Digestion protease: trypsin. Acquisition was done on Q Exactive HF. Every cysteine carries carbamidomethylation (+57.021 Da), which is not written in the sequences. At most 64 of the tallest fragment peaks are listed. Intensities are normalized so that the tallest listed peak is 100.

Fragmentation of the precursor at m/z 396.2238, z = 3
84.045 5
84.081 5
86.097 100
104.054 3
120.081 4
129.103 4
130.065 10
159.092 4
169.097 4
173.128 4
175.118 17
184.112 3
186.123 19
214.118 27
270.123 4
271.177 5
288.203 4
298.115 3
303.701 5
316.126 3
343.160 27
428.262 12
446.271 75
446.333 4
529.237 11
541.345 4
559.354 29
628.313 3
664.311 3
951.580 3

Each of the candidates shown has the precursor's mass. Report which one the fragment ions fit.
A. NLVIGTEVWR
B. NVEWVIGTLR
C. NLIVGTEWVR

Candidate B.

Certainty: confident, 99%
Peak identities:
86.097  L/I immonium
446.271  y4
559.354  y5
343.160  b3
214.118  b2
186.123  a2
175.118  y1
428.262  y4-H2O
529.237  b4
271.177  y2-NH3
84.045  E-H2O immonium
288.203  y2
159.092  W immonium
541.345  y5-H2O
316.126  internal EW
628.313  b5
298.115  internal EW-H2O